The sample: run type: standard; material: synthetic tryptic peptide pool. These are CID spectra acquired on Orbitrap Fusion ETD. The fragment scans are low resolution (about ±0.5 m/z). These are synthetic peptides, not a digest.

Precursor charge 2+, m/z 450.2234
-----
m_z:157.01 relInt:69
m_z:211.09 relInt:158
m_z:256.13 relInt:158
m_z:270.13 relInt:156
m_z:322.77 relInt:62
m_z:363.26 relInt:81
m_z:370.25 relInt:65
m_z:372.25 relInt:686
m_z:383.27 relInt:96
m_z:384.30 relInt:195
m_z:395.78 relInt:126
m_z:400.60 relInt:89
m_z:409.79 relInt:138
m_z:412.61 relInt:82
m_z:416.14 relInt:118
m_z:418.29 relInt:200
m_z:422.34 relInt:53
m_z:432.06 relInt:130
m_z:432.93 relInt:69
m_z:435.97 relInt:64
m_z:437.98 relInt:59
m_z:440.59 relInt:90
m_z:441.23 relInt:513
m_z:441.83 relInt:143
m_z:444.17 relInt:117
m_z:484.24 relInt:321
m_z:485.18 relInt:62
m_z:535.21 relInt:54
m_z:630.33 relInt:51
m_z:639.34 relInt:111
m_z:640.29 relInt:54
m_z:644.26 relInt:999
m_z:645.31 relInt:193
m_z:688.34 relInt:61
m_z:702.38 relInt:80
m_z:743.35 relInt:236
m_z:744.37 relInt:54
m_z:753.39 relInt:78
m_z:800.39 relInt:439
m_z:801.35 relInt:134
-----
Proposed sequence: VGVC[+57.0215]TLHGG
Estimated probability: 99%
Mods: carbamidomethylation on C4; Mass error: -0.9 ppm; Share of listed intensity explained: 71%; Backbone bonds with an ion: 7 of 8; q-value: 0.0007; Cleavage: one end was not made by the enzyme; Order taken from the database: none
Annotation:
270.13  y3
383.27  y4
484.24  y5
644.26  y6
322.77  y6++
743.35  y7
372.25  y7++
800.39  y8
400.60  y8++
157.01  b2
256.13  b3
416.14  b4
630.33  b6
384.30  b7++
363.26  y7-H2O++
441.23  p-H2O++
485.18  y5 iso1
645.31  y6 iso1
744.37  y7 iso1
801.35  y8 iso1